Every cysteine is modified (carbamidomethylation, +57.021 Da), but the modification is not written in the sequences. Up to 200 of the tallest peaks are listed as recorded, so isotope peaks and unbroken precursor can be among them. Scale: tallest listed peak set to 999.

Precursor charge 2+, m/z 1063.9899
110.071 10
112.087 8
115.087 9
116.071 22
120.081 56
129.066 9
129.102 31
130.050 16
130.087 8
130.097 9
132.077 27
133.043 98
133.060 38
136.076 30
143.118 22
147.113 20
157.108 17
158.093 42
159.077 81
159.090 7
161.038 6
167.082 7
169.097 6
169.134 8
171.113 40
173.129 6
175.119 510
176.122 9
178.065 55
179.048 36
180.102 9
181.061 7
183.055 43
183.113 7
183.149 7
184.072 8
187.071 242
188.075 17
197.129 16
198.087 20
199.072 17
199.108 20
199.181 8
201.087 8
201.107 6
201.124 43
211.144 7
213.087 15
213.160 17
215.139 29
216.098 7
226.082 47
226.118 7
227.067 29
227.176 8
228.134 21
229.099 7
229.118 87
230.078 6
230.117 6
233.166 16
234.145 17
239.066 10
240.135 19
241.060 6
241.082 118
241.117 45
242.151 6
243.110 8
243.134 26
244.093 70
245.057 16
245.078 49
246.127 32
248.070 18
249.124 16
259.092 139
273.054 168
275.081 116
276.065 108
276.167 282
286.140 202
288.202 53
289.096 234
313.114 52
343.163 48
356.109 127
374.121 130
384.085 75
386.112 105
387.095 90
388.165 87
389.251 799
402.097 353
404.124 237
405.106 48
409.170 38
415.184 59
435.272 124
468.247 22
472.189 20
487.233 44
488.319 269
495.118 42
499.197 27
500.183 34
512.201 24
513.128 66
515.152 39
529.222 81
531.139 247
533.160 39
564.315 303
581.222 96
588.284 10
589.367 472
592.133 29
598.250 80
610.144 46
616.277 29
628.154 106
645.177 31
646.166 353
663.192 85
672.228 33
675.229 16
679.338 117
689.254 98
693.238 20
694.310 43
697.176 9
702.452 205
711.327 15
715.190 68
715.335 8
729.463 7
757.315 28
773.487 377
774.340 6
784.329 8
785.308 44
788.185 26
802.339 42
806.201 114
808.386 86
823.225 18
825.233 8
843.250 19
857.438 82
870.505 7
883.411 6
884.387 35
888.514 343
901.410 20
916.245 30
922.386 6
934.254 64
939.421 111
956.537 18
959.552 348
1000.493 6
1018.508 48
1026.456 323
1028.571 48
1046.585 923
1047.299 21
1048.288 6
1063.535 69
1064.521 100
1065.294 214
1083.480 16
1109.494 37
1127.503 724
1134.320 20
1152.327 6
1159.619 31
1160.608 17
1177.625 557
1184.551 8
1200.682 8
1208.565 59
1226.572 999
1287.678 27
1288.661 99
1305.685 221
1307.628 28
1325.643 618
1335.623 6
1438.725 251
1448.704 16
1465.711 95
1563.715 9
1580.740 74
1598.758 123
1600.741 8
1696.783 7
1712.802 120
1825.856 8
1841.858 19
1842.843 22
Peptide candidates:
1. DAVENCLVVTSMEDEFIR (99%)
Calculated mass: 2125.9660 Da; Intensity explained: 39%; Bond coverage: 16 of 17; Observed mass: 2125.965 Da
Peak annotations:
175.119 y1+ +R
288.202 y2+ +I
435.272 y3+ +F
564.315 y4+ +E
679.338 y5+ +D
808.386 y6+ +E
939.421 y7+ +M
1026.456 y8+ +S
1127.503 y9+ +T
1226.572 y10+ +V
1325.643 y11+ +V
1438.725 y12+ +L
1598.758 y13+ +C
1712.802 y14+ +N
1841.858 y15+ +E
187.071 b2+ +DA
286.140 b3+ +V
415.184 b4+ +E
529.222 b5+ +N
689.254 b6+ +C
802.339 b7+ +L
901.410 b8+ +V
157.108 y1-H2O+
158.093 y1-NH3+
1109.494 y9-H2O+
1208.565 y10-H2O+
1307.628 y11-H2O+
1580.740 y13-H2O+
512.201 b5-NH3+
672.228 b6-NH3+
784.329 b7-H2O+
785.308 b7-NH3+
884.387 b8-NH3+
159.077 a2+
774.340 a7+
343.163 VEN internal
356.109 EDE-H2O internal
374.121 EDE internal
386.112 ENC-H2O internal
388.165 NCL internal
404.124 ENC internal
487.233 NCLV internal
112.087 immonium R-NH3
120.081 immonium F
133.043 immonium C(cam)
176.122 y1+ 13C
188.075 b2+ 13C
1842.843 y15+ 13C

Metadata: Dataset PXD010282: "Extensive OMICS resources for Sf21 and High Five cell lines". The study's record names Spodoptera frugiperda and Trichoplusia ni. The sample: strain: Sf21; material: cells; extract: tryptic peptides, high pH reversed-phase prefractionated; method: MaxQuant Andromeda peak list, HCD FTMS. Digestion: trypsin. The peak lists were processed by MaxQuant, which moves fragments of known charge to their 1+ m/z.